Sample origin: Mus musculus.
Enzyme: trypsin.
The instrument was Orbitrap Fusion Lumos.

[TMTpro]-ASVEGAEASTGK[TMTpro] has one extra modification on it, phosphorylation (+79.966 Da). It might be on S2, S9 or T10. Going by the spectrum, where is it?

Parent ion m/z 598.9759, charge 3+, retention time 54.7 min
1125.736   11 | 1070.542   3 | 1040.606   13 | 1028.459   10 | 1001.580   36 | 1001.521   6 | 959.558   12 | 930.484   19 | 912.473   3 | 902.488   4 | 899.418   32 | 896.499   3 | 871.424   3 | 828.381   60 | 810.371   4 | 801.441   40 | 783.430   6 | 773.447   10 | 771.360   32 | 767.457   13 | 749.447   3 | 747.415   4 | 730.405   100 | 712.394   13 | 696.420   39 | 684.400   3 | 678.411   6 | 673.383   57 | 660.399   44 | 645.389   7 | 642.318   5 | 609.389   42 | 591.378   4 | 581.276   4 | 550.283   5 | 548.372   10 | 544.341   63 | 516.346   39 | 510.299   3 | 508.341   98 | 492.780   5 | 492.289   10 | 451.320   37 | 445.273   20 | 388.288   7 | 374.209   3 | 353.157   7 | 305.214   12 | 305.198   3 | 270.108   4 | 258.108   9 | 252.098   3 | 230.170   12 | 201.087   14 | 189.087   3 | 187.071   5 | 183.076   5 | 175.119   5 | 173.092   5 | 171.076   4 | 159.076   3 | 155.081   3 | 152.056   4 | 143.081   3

The modification sits at S2, so the peptide is [TMTpro]-AS[Phospho]VEGAEASTGK[TMTpro]. When tested against y4+ at 696.420, b5+ at 828.381 and b6+ at 899.418, the placement at S2 holds and the placement at S9 does not. Agreement with y3+ at 609.389, y4+ at 696.420 and b5+ at 828.381 is found for S2 but not for T10.

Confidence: confident, 99%
What each peak is:
451.320  y1+
508.341  y2+
609.389  y3+
305.198  y3++
696.420  y4+
767.457  y5+
896.499  y6+
642.318  b3+
771.360  b4+
828.381  b5+
899.418  b6+
1028.459  b7+
591.378  y3-H2O+
678.411  y4-H2O+
749.447  y5-H2O+
445.273  b2-H3PO4+
544.341  b3-H3PO4+
673.383  b4-H3PO4+
730.405  b5-H3PO4+
810.371  b5-H2O+
801.441  b6-H3PO4+
930.484  b7-H3PO4+
1001.521  b8-H3PO4+
871.424  a6+
159.076  int(AS)
171.076  int(ST-H2O)
173.092  int(AE-CO)
183.076  int(AE-H2O)
187.071  int(EG)
189.087  int(ST)
201.087  int(AE)
258.108  int(EGA)
305.214  whole tag